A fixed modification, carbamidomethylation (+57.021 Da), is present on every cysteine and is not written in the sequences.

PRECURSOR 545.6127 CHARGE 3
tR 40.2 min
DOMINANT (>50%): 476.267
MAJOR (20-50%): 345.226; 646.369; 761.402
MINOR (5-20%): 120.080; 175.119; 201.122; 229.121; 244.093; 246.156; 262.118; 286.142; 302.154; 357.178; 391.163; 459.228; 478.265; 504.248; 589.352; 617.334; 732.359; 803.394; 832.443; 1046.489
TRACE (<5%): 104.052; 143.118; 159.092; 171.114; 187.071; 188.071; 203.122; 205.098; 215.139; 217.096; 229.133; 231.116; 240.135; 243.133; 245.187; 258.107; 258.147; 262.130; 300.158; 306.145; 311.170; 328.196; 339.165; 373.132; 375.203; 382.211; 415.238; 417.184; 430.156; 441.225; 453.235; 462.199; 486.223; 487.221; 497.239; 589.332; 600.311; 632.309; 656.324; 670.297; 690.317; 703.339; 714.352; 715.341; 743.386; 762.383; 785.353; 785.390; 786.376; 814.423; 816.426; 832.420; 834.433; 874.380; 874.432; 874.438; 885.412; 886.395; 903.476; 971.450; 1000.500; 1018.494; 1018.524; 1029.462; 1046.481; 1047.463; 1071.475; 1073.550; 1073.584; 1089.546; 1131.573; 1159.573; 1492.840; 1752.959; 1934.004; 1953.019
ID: FNEILDAADGIMVAR
How sure: 0.99
Modifications: none; Elemental formula: C71H115N19O23S; Calculated monoisotopic mass: 1633.8134 Da; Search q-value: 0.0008; From protein: Pyruvate kinase (MS3_08937, A0A095B084)
Fragment annotation:
104.052: M immonium
120.080: F immonium
143.118: internal GI-CO
171.114: internal GI
175.119: y1+
187.071: internal DA
203.122: internal MV-CO
215.139: internal EI-CO
229.121: internal LD
229.133: y2-NH3+
231.116: internal MV
243.133: internal EI
244.093: internal NE
246.156: y2+
262.118: b2+
286.142: internal DGI
300.158: internal LDA
302.154: internal GIM
328.196: y3-NH3+
339.165: internal NEI-H2O
345.226: y3+
357.178: internal NEI
391.163: b3+
415.238: internal IMVA
417.184: internal DGIM
476.267: y4+
487.221: b4-NH3+
504.248: b4+
589.352: y5+
600.311: b5-NH3+
617.334: b5+
646.369: y6+
714.352: b6-H2O+
715.341: b6-NH3+
732.359: b6+
743.386: y7-H2O+
761.402: y7+
785.390: b7-H2O+
786.376: b7-NH3+
803.394: b7+
814.423: y8-H2O+
832.443: y8+
874.432: b8+
903.476: y9+
971.450: b9-H2O+
1000.500: y10-H2O+
1018.494: y10+
1029.462: b10-NH3+
1046.481: b10+
1131.573: y11+
1159.573: b11+

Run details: Taxonomy: Schistosoma haematobium. The sample: strain: Egyptian strain. The peptides come from proteins digested with trypsin. The mass spectrometer was TripleTOF 5600.